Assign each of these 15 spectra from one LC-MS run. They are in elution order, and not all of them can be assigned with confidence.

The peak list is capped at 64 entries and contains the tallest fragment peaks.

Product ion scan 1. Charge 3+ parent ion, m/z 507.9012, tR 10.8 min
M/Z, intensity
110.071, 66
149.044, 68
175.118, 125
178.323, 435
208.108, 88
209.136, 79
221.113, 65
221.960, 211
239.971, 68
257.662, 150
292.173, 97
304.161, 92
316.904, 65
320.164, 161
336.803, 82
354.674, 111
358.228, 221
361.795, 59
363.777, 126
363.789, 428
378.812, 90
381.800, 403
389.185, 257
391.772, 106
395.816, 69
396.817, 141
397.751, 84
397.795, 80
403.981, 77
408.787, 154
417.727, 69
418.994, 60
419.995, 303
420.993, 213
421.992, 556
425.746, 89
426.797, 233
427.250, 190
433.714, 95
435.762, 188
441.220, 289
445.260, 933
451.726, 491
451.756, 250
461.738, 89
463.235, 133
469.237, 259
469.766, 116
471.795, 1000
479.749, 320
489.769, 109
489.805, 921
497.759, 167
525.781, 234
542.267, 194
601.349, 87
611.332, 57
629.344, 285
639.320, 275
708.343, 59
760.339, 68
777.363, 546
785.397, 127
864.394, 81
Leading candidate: [TMT6plex]-QSPSSS[Phospho]PTHER - 98%
Mods: a TMT 6/10/11-plex tag on the N-terminus and phosphorylation on S6; Formula: C56[13C]4H98N18[15N]O25P; Bond coverage: 8 of 10; Protein's organism: Mus musculus
Fragment assignments: 110.071 is Imm-H, 175.118 is y1, 221.113 is y3++, 304.161 is y2, 320.164 is y5++, 354.674 is y6-H3PO4++, 358.228 is b1, 427.250 is b2-H2O, 441.220 is y3, 445.260 is b2, 542.267 is y4, 601.349 is a4, 611.332 is b4-H2O, 629.344 is b4, 639.320 is y5, 708.343 is y6-H3PO4, 785.397 is b6-H3PO4

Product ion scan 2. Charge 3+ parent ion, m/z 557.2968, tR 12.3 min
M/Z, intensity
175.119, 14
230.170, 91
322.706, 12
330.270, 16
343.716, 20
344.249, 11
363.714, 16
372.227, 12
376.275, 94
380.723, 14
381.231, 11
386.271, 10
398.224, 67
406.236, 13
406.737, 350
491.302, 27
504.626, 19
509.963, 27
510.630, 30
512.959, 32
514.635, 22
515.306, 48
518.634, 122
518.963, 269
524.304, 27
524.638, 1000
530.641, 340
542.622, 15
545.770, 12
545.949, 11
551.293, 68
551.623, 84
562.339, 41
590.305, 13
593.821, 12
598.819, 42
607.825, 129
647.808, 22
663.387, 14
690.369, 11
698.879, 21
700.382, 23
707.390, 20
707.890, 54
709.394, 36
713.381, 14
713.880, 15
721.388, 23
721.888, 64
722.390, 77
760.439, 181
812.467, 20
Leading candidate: [TMT6plex]-RSGRGS[Phospho]PTADK[TMT6plex] - 99%
Mods: a TMT 6/10/11-plex tag on the N-terminus, phosphorylation on S6 and a TMT 6/10/11-plex tag on K11; Formula: C60[13C]8H119N20[15N]2O24P; Bond coverage: 8 of 10
Fragment assignments: 230.170 is whole tag, 343.716 is b4++, 363.714 is b5-NH3++, 372.227 is b5++, 376.275 is y1, 380.723 is y5++, 386.271 is b1, 406.737 is b6-H3PO4++, 491.302 is y2, 524.638 is parent-H3PO4+++, 545.770 is b8-H2O++, 551.293 is parent-H2O+++, 551.623 is parent-NH3+++, 562.339 is y3, 593.821 is y10-H3PO4++, 598.819 is b10-H3PO4++, 647.808 is b10++, 663.387 is y4, 760.439 is y5, 812.467 is b6-H3PO4

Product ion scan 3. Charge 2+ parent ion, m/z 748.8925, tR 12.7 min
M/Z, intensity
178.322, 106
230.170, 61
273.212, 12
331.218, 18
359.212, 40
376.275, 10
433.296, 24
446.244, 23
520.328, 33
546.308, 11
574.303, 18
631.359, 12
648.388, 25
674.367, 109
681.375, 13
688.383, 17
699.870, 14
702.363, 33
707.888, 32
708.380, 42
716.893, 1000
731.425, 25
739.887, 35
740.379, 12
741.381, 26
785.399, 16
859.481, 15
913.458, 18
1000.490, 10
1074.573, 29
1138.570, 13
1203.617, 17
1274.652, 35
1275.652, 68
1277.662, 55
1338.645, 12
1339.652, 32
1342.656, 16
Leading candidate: [TMT6plex]-ESQQM[Oxidation]QSGK[TMT6plex] - 90%
Mods: a TMT 6/10/11-plex tag on the N-terminus, oxidation on M5 and a TMT 6/10/11-plex tag on K9; Formula: C55[13C]8H107N15[15N]2O22S; Bond coverage: 8 of 8
Fragment assignments: 230.170 is whole tag, 331.218 is a1, 359.212 is b1, 376.275 is y1, 433.296 is y2, 446.244 is b2, 520.328 is y3, 546.308 is a3, 574.303 is b3, 631.359 is y4-NH3, 648.388 is y4, 674.367 is a4, 702.363 is b4, 716.893 is parent-CH4SO++, 731.425 is y5-CH4SO, 739.887 is parent-H2O++, 740.379 is parent-NH3++, 785.399 is b5-CH4SO, 859.481 is y6-CH4SO, 913.458 is b6-CH4SO, 1000.490 is b7-CH4SO, 1074.573 is y8-CH4SO, 1138.570 is y8

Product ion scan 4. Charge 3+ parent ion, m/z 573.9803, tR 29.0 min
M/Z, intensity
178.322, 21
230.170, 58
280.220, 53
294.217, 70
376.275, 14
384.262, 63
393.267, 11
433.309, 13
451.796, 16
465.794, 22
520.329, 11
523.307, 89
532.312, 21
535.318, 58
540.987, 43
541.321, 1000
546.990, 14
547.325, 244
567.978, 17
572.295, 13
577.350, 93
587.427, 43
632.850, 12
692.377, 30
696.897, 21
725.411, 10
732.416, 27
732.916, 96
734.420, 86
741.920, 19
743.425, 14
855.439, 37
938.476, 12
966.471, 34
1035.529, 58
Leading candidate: [TMT6plex]-K[TMT6plex]PT[Phospho]YDGGSK[TMT6plex] - 99%
Mods: a TMT 6/10/11-plex tag on the N-terminus, a TMT 6/10/11-plex tag on K1, phosphorylation on T3 and a TMT 6/10/11-plex tag on K9; Formula: C65[13C]12H126N14[15N]3O24P; Bond coverage: 6 of 8; Protein's organism: Mus musculus
Fragment assignments: 230.170 is whole tag, 294.217 is b1++, 376.275 is y1, 384.262 is b3-H3PO4++, 465.794 is b4-H3PO4++, 520.329 is y3, 523.307 is b5-H3PO4++, 541.321 is parent-H3PO4+++, 567.978 is parent-H2O+++, 572.295 is b5++, 577.350 is y4, 587.427 is b1, 692.377 is y5, 855.439 is y6, 938.476 is y7-H3PO4, 1035.529 is y8-H3PO4

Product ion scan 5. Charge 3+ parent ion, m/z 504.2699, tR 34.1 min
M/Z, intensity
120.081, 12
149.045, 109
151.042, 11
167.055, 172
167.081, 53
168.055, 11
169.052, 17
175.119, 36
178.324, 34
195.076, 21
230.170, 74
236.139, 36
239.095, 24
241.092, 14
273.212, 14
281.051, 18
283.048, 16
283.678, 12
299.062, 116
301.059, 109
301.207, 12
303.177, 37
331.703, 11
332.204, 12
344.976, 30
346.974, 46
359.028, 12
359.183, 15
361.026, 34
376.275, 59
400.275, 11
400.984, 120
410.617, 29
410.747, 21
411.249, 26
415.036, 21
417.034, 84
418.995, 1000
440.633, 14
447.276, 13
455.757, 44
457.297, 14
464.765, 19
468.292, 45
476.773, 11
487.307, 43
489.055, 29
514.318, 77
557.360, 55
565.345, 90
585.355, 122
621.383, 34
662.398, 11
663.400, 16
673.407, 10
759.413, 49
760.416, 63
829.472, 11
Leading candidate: [TMT6plex]-AVGGAPS[Phospho]PPPPVR - 90%
Mods: a TMT 6/10/11-plex tag on the N-terminus and phosphorylation on S7; Formula: C62[13C]4H109N17[15N]O20P; Bond coverage: 9 of 12; Protein's organism: Mus musculus
Fragment assignments: 175.119 is y1, 230.170 is whole tag, 273.212 is a1, 301.207 is b1, 331.703 is y6++, 400.275 is b2, 457.297 is b3, 468.292 is y4, 514.318 is b4, 557.360 is a5, 565.345 is y5, 585.355 is b5, 662.398 is y6

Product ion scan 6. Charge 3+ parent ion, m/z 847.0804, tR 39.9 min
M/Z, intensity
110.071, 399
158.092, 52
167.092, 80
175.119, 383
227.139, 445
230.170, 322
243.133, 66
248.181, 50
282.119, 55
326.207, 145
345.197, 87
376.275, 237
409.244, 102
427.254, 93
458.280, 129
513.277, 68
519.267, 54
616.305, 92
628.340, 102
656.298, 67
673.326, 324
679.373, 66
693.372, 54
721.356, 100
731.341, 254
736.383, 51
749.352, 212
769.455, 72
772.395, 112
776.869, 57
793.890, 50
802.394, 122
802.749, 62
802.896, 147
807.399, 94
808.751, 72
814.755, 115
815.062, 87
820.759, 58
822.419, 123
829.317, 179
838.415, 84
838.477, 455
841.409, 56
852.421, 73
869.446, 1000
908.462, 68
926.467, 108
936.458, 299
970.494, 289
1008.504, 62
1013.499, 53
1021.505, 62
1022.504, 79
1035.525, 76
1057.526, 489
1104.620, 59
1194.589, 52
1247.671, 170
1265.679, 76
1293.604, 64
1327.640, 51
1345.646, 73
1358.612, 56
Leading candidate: [Acetyl]-ALVTVSRS[Phospho]PPASGHSTPVGPTQDR - 95%
Mods: acetylation on the N-terminus and phosphorylation on S8; Formula: C104H172N33O39P; Bond coverage: 13 of 23; Protein's organism: Mus musculus
Fragment assignments: 110.071 is Imm-H, 158.092 is y1-NH3, 175.119 is y1, 227.139 is b2, 282.119 is int. SGH, 326.207 is b3, 409.244 is b4-H2O, 427.254 is b4, 616.305 is y5, 656.298 is y6-NH3, 673.326 is y6, 736.383 is b15-H3PO4++, 769.455 is b7, 772.395 is y7, 802.394 is y16++, 802.896 is y16++ M+1, 838.477 is b8-H3PO4, 841.409 is parent-NH3+++, 852.421 is y8-NH3, 869.446 is y8, 908.462 is a8, 936.458 is b8, 970.494 is y9, 1057.526 is y10, 1194.589 is y11, 1247.671 is b13-H3PO4, 1327.640 is b13-H2O, 1345.646 is b13

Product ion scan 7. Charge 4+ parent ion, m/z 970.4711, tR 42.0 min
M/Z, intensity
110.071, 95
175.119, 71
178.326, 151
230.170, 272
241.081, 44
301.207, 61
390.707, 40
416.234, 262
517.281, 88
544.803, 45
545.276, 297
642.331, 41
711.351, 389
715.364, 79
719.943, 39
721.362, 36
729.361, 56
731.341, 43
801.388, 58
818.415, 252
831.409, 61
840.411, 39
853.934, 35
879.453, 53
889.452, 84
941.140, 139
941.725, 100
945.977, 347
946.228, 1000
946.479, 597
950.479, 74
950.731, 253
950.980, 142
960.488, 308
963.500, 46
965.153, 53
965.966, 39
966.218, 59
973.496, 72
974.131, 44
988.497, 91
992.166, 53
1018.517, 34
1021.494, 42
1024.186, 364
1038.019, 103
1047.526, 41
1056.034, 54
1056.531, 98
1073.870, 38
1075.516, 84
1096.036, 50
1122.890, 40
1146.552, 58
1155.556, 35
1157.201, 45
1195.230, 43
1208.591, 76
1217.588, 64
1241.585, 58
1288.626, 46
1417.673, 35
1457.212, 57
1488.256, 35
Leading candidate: [TMT6plex]-ADEPS[Phospho]PPAEEK[TMT6plex]DEGGGK[TMT6plex]EAAADAAPGPSASFR - 99%
Mods: a TMT 6/10/11-plex tag on the N-terminus, phosphorylation on S5, a TMT 6/10/11-plex tag on K11 and a TMT 6/10/11-plex tag on K17; Formula: C154[13C]12H260N40[15N]3O61P; Bond coverage: 17 of 31; Protein's organism: Mus musculus
Fragment assignments: 175.119 is y1, 230.170 is whole tag, 301.207 is b1, 416.234 is b2, 517.281 is a3, 545.276 is b3, 642.331 is b4, 711.351 is b5-H3PO4, 721.362 is y7, 801.388 is y8-NH3, 818.415 is y8, 853.934 is b12-H3PO4++, 879.453 is y16-NH3++, 889.452 is y9, 945.977 is parent-H3PO4++++, 946.228 is parent-H3PO4++++ M+1, 946.479 is parent-H3PO4++++ M+2, 960.488 is y10, 965.966 is parent-H2O++++, 966.218 is parent-NH3++++, 973.496 is y19++, 1024.186 is y27+++, 1038.019 is y20++, 1075.516 is y11, 1146.552 is y12, 1217.588 is y13, 1288.626 is y14, 1417.673 is y15

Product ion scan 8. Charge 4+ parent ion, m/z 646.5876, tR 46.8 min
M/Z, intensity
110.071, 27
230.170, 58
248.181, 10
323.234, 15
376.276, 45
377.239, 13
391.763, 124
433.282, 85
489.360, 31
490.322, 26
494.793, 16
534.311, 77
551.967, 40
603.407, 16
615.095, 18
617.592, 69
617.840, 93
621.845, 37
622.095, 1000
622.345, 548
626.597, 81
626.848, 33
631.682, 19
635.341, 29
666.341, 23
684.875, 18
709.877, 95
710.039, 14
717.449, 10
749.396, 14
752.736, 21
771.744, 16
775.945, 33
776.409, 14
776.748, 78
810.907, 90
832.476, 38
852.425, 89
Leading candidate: [TMT6plex]-FIINDREVSDSDT[Phospho]HRIK[TMT6plex] - 95%
Mods: a TMT 6/10/11-plex tag on the N-terminus, phosphorylation on T13 and a TMT 6/10/11-plex tag on K17; Formula: C103[13C]8H182N29[15N]2O37P; Bond coverage: 12 of 16; Protein's organism: Mus musculus
Fragment assignments: 110.071 is Imm-H, 230.170 is whole tag, 323.234 is y3++, 376.276 is y1, 377.239 is b1, 391.763 is y4++, 433.282 is y5-H3PO4++, 489.360 is y2, 490.322 is b2, 494.793 is b6++, 534.311 is y7-H3PO4++, 603.407 is b3, 622.095 is parent-H3PO4++++, 622.345 is parent-H3PO4++++ M+1, 635.341 is y9-H3PO4++, 684.875 is y10-H3PO4++, 709.877 is b10++, 717.449 is b4, 749.396 is y11-H3PO4++, 810.907 is b12++, 832.476 is b5, 852.425 is b13-H3PO4++

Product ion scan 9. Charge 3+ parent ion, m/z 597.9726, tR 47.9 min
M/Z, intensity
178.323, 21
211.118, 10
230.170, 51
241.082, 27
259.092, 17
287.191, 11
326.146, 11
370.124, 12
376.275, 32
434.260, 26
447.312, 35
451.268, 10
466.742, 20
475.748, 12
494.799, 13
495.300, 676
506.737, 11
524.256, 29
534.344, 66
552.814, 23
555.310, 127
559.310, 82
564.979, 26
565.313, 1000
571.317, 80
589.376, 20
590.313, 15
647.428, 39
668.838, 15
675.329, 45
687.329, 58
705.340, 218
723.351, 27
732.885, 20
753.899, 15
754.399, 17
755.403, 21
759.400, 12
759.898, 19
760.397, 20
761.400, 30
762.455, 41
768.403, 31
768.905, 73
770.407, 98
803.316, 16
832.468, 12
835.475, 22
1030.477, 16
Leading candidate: [TMT6plex]-GFS[Phospho]SDARDLSAK[TMT6plex] - 65% / [TMT6plex]-GFSS[Phospho]DARDLSAK[TMT6plex] - 30%
Too few site-determining ions to place the modification firmly.
Protein's organism: Mus musculus
Fragment assignments for the leading candidate: 230.170 is whole tag, 287.191 is b1, 376.275 is y1, 434.260 is b2, 447.312 is y2, 451.268 is y6-NH3++, 466.742 is b7-H3PO4++, 495.300 is y7++, 524.256 is b8-H3PO4++, 534.344 is y3, 552.814 is y8++, 565.313 is parent-H3PO4+++, 590.313 is b4-H3PO4, 647.428 is y4, 705.340 is b5-H3PO4, 762.455 is y5, 803.316 is b5

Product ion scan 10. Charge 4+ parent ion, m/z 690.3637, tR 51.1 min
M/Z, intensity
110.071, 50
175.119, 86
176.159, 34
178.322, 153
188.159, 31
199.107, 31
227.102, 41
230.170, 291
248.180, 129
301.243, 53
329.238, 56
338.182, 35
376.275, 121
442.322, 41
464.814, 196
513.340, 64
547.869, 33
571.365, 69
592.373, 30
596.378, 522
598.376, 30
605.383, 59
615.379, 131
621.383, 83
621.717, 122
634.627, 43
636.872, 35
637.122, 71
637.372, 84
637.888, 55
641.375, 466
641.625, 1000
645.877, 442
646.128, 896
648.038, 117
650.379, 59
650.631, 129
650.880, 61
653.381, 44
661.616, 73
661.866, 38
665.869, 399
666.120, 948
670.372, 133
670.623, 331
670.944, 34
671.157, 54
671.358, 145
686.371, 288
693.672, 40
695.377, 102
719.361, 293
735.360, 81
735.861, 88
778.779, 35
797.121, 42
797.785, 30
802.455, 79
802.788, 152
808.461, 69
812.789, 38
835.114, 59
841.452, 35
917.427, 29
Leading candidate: [TMT6plex]-VLEK[TMT6plex]PPS[Phospho]PK[TMT6plex]ES[Phospho]PHFYR - 99%
Mods: a TMT 6/10/11-plex tag on the N-terminus, a TMT 6/10/11-plex tag on K4, phosphorylation on S7, a TMT 6/10/11-plex tag on K9 and phosphorylation on S11; Formula: C113[13C]12H197N26[15N]3O36P2; Bond coverage: 9 of 15; Protein's organism: Mus musculus
Fragment assignments: 110.071 is Imm-H, 175.119 is y1, 230.170 is whole tag, 301.243 is a1, 329.238 is b1, 338.182 is y2, 442.322 is b2, 464.814 is b4++, 513.340 is b5++, 571.365 is b3, 596.378 is b7-H3PO4++, 665.869 is parent-H3PO4++++, 666.120 is parent-H3PO4++++ M+1, 686.371 is y9-H3PO4++, 719.361 is y5, 735.360 is y9++, 735.861 is y9++ M+1, 917.427 is y7-H3PO4

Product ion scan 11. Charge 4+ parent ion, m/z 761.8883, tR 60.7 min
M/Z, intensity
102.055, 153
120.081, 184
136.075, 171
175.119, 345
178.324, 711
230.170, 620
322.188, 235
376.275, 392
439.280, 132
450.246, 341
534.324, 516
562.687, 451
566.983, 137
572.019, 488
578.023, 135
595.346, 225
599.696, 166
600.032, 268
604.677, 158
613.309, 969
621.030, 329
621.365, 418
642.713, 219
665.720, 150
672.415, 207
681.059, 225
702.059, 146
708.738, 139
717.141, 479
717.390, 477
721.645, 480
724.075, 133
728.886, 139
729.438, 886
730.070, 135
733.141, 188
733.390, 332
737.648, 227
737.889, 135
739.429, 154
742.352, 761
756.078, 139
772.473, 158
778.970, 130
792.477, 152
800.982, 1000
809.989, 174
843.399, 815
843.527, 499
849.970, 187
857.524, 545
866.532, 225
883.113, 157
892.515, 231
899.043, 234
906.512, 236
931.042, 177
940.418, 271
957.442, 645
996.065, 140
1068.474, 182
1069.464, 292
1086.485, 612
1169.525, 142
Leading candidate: [TMT6plex]-LQK[TMT6plex]T[Phospho]RFEVTGLM[Oxidation]ENTEYQFR - 85% / [TMT6plex]-LQK[TMT6plex]TRFEVT[Phospho]GLM[Oxidation]ENTEYQFR - 15%
Too few site-determining ions to place the modification firmly.
Mods: a TMT 6/10/11-plex tag on the N-terminus, a TMT 6/10/11-plex tag on K3, phosphorylation on T4 and oxidation on M12; Formula: C126[13C]8H213N32[15N]2O42PS; Bond coverage: 10 of 19; Protein's organism: Mus musculus
Fragment assignments for the leading candidate: 102.055 is Imm-E, 120.081 is Imm-F, 136.075 is Imm-Y, 175.119 is y1, 230.170 is whole tag, 322.188 is y2, 450.246 is y3, 566.983 is b10+++, 604.677 is b11+++, 613.309 is y4, 672.415 is b7-H3PO4++, 742.352 is y5, 772.473 is b9-H3PO4++, 800.982 is b10-H3PO4++, 843.399 is y6, 849.970 is b10++, 857.524 is b11-H3PO4++, 906.512 is b11++, 931.042 is b12-H3PO4++, 957.442 is y7, 1068.474 is y8-H2O, 1069.464 is y8-NH3, 1086.485 is y8, 1169.525 is y9-CH4SO

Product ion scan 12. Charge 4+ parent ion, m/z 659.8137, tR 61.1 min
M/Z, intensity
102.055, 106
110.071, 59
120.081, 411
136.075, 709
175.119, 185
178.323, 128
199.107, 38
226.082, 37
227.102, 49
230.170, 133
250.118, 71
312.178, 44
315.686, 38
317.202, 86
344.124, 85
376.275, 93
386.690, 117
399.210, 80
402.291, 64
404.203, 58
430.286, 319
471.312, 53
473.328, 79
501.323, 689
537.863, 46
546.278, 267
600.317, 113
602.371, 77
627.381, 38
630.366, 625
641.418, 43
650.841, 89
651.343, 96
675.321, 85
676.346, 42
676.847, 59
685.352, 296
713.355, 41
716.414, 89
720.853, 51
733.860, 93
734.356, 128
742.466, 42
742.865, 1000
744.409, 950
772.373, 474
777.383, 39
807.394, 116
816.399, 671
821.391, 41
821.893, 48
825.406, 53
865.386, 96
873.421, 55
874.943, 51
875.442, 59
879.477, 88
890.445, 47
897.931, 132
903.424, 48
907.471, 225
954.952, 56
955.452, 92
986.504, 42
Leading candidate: [TMT6plex]-SLAENYFDS[Phospho]TGRLTPEFSHR - 95% / [TMT6plex]-SLAENYFDST[Phospho]GRLTPEFSHR - 5%
Too few site-determining ions to place the modification firmly.
Mods: a TMT 6/10/11-plex tag on the N-terminus and phosphorylation on S9; Formula: C110[13C]4H172N30[15N]O39P; Bond coverage: 16 of 19; Protein's organism: Mus musculus
Fragment assignments for the leading candidate: 102.055 is Imm-E, 110.071 is Imm-H, 120.081 is Imm-F, 136.075 is Imm-Y, 175.119 is y1, 199.107 is int. TP, 227.102 is int. PE, 230.170 is whole tag, 312.178 is y2, 317.202 is b1, 386.690 is y6++, 399.210 is y3, 402.291 is a2, 430.286 is b2, 473.328 is a3, 501.323 is b3, 546.278 is y4, 600.317 is y10++, 602.371 is a4, 630.366 is b4, 650.841 is y11++, 651.343 is y11++ M+1, 675.321 is y5, 685.352 is y12-H3PO4++, 716.414 is a5, 742.865 is y13-H3PO4++, 744.409 is b5, 772.373 is y6, 816.399 is y14-H3PO4++, 865.386 is y14++, 873.421 is y7, 879.477 is a6, 890.445 is b6-NH3, 897.931 is y15-H3PO4++, 907.471 is b6, 954.952 is y16-H3PO4++, 955.452 is y16-H3PO4++ M+1, 986.504 is y8

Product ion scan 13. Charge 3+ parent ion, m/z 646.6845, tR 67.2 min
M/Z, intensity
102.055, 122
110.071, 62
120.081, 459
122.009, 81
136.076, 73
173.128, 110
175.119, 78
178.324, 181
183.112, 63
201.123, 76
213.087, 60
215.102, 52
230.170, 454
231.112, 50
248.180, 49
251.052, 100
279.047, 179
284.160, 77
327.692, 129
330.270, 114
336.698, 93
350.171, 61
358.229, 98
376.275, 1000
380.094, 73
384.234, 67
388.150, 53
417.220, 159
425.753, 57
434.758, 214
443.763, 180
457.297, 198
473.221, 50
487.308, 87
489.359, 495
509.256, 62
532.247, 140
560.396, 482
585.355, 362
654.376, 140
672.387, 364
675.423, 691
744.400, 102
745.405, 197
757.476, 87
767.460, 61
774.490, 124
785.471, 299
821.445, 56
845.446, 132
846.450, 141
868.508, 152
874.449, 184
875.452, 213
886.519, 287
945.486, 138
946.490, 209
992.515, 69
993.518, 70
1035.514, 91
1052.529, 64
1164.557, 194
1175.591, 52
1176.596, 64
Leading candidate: [TMT6plex]-QVQSLTC[Methylthio]EVDALK[TMT6plex] - 99%
Mods: a TMT 6/10/11-plex tag on the N-terminus, methylthio (MMTS) blocking on C7 and a TMT 6/10/11-plex tag on K13; Formula: C77[13C]8H146N18[15N]2O26S2; Bond coverage: 12 of 12; Protein's organism: Mus musculus
Fragment assignments: 102.055 is Imm-E, 173.128 is int. SL-CO, 183.112 is int. SL-H2O, 201.123 is int. SL, 215.102 is int. VD, 230.170 is whole tag, 251.052 is int. TC[Methylthio], 279.047 is int. C[Methylthio]E, 358.229 is b1, 376.275 is y1, 380.094 is int. TC[Methylthio]E, 457.297 is b2, 489.359 is y2, 560.396 is y3, 585.355 is b3, 654.376 is b4-H2O, 672.387 is b4, 675.423 is y4, 757.476 is a5, 767.460 is b5-H2O, 774.490 is y5, 785.471 is b5, 868.508 is b6-H2O, 886.519 is b6, 1035.514 is b7, 1052.529 is y7, 1164.557 is b8

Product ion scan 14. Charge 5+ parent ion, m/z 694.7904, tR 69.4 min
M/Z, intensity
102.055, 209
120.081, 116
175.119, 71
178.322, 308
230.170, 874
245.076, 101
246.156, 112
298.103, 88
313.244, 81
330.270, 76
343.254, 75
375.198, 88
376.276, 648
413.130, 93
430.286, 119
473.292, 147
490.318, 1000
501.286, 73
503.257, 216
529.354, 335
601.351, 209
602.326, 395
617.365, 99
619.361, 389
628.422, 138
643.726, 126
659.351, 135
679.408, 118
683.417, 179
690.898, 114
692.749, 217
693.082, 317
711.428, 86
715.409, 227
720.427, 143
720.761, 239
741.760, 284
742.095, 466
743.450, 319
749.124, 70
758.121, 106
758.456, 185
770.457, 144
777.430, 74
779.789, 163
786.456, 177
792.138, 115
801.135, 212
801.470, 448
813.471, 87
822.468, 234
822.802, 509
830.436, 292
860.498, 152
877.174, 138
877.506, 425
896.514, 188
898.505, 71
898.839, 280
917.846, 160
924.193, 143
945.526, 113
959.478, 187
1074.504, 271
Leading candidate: [TMT6plex]-LSVVDQEK[TMT6plex]VDK[TMT6plex]FM[Oxidation]IELDGTENK[TMT6plex] - 99%
Mods: a TMT 6/10/11-plex tag on the N-terminus, a TMT 6/10/11-plex tag on K8, a TMT 6/10/11-plex tag on K11, oxidation on M13 and a TMT 6/10/11-plex tag on K22; Formula: C142[13C]16H261N31[15N]4O48S; Bond coverage: 15 of 21; Protein's organism: Mus musculus
Fragment assignments: 102.055 is Imm-E, 120.081 is Imm-F, 230.170 is whole tag, 343.254 is b1, 376.276 is y1, 430.286 is b2, 473.292 is y2-NH3, 490.318 is y2, 503.257 is int. M[Oxidation]IEL, 529.354 is b3, 601.351 is y3-H2O, 619.361 is y3, 628.422 is b4, 643.726 is b11+++, 679.408 is b8++, 692.749 is b12+++, 693.082 is b12+++ M+1, 720.427 is b9-NH3++, 741.760 is b13+++, 742.095 is b13+++ M+1, 743.450 is b5, 777.430 is y5, 786.456 is b10++, 822.468 is b15+++, 822.802 is b15+++ M+1, 898.505 is b17+++

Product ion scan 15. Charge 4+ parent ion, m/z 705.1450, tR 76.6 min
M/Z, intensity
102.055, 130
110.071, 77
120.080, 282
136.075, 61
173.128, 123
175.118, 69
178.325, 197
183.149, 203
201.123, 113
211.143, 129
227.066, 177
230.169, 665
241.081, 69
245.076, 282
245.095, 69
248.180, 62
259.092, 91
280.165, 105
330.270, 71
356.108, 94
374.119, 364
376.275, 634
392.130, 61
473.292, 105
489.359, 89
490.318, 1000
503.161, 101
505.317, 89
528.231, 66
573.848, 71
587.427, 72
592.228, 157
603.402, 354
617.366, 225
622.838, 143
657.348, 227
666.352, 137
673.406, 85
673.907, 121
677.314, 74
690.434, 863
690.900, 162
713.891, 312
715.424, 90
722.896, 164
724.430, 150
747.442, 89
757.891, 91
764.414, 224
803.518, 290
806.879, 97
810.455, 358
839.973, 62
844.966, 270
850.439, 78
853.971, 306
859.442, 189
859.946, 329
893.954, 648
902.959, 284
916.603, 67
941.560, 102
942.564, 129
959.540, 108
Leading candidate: [TMT6plex]-K[TMT6plex]LS[Phospho]FTESLTGDSPLLSLNK[TMT6plex] - 65% / [TMT6plex]-K[TMT6plex]LSFT[Phospho]ESLTGDSPLLSLNK[TMT6plex] - 30%
Too few site-determining ions to place the modification firmly.
Protein's organism: Mus musculus
Fragment assignments for the leading candidate: 102.055 is Imm-E, 120.080 is Imm-F, 173.128 is int. SL-CO, 183.149 is int. PL-CO, 201.123 is int. SL, 211.143 is int. PL, 230.169 is whole tag, 376.275 is y1, 473.292 is y2-NH3, 490.318 is y2, 573.848 is b6-H3PO4++, 587.427 is b1, 603.402 is y3, 617.366 is b7-H3PO4++, 622.838 is b6++, 657.348 is b7-H2O++, 666.352 is b7++, 673.406 is y4-NH3, 673.907 is b8-H3PO4++, 690.434 is y4, 713.891 is b8-H2O++, 722.896 is b8++, 724.430 is b9-H3PO4++, 764.414 is b9-H2O++, 803.518 is y5, 810.455 is b11-H3PO4++, 850.439 is b11-H2O++, 853.971 is b12-H3PO4++, 859.442 is b11++, 859.946 is b11++ M+1, 893.954 is b12-H2O++, 902.959 is b12++, 916.603 is y6

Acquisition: Taxon: Mus musculus. Sample conditions: strain: C57BL/6J; material: quadriceps muscle; extract: TiO2 phosphopeptide enrichment (acetyl-lysine flow-through); sex: female; mixed groups: young, aged, aged + Corylin, pooled reference. Digestion protease: trypsin. Mass spectrometer used: Orbitrap Fusion Lumos.